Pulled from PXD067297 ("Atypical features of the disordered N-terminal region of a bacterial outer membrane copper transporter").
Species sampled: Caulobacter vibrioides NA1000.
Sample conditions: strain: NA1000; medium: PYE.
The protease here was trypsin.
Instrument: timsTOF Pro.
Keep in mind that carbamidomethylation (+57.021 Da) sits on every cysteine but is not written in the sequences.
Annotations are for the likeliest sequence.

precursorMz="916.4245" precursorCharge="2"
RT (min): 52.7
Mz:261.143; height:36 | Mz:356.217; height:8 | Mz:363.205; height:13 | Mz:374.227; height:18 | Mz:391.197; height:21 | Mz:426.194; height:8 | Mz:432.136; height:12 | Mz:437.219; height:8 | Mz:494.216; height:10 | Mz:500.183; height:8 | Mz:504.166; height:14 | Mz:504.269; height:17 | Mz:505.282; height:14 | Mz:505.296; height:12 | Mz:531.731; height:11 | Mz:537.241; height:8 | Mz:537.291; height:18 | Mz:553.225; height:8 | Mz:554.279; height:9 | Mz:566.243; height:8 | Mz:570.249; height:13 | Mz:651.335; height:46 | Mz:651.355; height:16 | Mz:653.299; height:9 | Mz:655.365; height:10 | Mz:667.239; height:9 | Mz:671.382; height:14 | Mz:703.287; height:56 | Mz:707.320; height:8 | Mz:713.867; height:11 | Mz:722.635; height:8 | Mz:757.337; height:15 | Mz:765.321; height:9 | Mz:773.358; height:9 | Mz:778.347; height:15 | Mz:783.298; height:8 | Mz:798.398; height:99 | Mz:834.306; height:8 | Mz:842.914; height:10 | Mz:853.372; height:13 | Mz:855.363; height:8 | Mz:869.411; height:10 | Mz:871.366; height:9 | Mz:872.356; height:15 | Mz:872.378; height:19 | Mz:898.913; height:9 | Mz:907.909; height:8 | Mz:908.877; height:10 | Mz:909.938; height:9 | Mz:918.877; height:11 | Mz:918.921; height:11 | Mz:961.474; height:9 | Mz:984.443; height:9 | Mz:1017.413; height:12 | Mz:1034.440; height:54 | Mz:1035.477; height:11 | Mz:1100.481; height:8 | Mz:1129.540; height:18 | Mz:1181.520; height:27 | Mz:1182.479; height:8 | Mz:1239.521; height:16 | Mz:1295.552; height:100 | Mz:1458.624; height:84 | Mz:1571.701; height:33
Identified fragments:
* 261.14 = y2
* 356.22 = y3-H2O
* 374.23 = y3
* 391.20 = int(GGYL)
* 432.14 = int(NSDD)
* 537.29 = y4
* 570.25 = b6-H2O
* 651.34 = y6
* 703.29 = b7
* 798.40 = y7
* 853.37 = b9-H2O
* 871.37 = b9
* 907.91 = precursor-NH3++
* 961.47 = y8
* 1017.41 = b10-NH3
* 1034.44 = b10
* 1129.54 = y10
* 1181.52 = b11
* 1295.55 = b13
* 1458.62 = b14
* 1571.70 = b15
Peptide call: ATVNSDDPAYFGGYLLE (0.90)
Modified residues: none | Formula: C83H118N18O29 | Calculated monoisotopic mass: 1830.8312 Da | Error: +1.8 ppm | Share of listed intensity explained: 60% | Source protein: Adenine deaminase (CCNA_03284, B8H3Z4) | Taxon: Caulobacter vibrioides | Observed mass: 1830.834 Da | Residues whose order the peaks leave open: A1-D7, P8-A9, L16-E17